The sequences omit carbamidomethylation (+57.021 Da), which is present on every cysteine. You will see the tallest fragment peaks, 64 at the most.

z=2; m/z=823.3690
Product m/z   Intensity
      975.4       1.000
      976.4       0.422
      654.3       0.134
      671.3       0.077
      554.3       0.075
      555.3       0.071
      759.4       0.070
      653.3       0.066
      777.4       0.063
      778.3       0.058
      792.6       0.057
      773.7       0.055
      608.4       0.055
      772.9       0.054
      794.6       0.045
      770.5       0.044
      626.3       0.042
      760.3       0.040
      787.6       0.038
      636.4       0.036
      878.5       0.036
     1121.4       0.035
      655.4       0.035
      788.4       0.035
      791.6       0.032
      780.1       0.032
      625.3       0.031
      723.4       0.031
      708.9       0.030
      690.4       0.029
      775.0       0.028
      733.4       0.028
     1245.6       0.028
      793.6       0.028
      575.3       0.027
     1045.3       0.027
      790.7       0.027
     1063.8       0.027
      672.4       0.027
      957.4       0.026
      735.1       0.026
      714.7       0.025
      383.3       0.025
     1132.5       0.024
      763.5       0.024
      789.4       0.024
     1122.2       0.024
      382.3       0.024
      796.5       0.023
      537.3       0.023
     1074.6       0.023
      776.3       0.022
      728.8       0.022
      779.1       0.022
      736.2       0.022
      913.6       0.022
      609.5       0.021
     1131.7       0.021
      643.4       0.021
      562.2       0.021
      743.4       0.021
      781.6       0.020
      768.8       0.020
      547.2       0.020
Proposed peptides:
- EAAENGVPTSDAAEER: 0.99
PTMs: none
Molecular formula: C65H104N20O30
Calculated mass: 1644.7227 Da
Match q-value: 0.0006
Protein match: C3H1-type domain-containing protein (TCDM_11532, V5B059)
Position in protein: 9-24
Protein's organism: Trypanosoma cruzi
Order not shown by the fragments: E1-E4, A12-R16
Matched peaks: 383.3 b(4)-H2O | 554.3 b(6)-H2O | 575.3 y(5) | 653.3 b(7)-H2O | 654.3 b(7)-NH3 | 655.4 b(7)-NH3 isotope | 671.3 b(7) | 690.4 y(6) | 777.4 y(7) | 878.5 y(8) | 957.4 y(9)-H2O | 975.4 y(9) | 976.4 y(9) isotope | 1074.6 y(10) | 1131.7 y(11) | 1245.6 y(12)

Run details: Material from Trypanosoma cruzi Dm28c was analysed. Experimental condition: strain: Dm28c; treatment: pull-down bait TcSub2. Proteins were subjected to digestion with trypsin. The measurements were made on LTQ Orbitrap XL ETD. MS2 resolution: low (0.5 m/z tolerance).